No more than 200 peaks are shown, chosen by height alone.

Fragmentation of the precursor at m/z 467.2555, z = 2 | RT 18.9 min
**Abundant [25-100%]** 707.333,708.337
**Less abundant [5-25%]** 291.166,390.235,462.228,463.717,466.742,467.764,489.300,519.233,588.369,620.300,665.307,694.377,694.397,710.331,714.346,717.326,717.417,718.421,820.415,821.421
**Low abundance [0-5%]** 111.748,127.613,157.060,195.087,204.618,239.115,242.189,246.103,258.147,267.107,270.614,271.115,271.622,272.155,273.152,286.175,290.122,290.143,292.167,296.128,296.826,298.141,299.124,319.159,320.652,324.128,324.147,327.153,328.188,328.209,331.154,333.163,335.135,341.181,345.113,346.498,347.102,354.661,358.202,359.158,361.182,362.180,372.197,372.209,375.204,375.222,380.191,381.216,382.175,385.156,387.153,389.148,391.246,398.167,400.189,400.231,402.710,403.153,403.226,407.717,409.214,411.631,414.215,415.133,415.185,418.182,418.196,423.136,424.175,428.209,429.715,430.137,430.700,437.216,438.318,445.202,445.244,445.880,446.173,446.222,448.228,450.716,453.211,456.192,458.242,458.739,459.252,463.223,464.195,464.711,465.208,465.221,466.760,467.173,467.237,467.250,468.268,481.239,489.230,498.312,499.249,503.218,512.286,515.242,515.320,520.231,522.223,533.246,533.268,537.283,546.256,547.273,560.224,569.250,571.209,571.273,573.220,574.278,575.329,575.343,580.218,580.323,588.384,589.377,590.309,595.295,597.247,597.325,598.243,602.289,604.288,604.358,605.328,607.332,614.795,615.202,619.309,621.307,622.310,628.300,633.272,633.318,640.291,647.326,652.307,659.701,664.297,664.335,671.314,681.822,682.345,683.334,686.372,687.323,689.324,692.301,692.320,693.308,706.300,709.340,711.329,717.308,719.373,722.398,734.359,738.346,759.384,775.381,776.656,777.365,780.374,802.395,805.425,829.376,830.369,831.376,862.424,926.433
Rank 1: ILSSATADR
Estimated confidence: confident
Lower-ranked matches: none found
Molecular formula: C38H68N12O15
Mass error: +4.0 ppm
Bond coverage: 8 of 8
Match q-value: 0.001
Protein match: Stalled ribosome sensor GCN1 (GCN1, Q92616)
Precursor neutral mass: 932.496 Da
Order taken from the database: none
Peak annotations: 290.143 (y2) | 359.158 (internal ATAD) | 361.182 (y3) | 445.202 (y4-NH3) | 462.228 (y4) | 467.250 (parent 2+) | 533.268 (y5) | 602.289 (y6-H2O) | 620.300 (y6) | 621.307 (y6 isotope) | 689.324 (y7-H2O) | 707.333 (y7) | 708.337 (y7 isotope) | 709.340 (y7 2nd isotope) | 759.384 (b8) | 820.415 (y8) | 821.421 (y8 isotope)

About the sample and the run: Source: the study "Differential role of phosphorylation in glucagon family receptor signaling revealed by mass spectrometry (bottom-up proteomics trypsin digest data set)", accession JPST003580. Sample: Homo sapiens. The sample: strain: FreeStyle 293-F; material: cells; treatment: biotinylated GCGR agonist; dose: 1 µM; time: 10 min. Protease used: trypsin.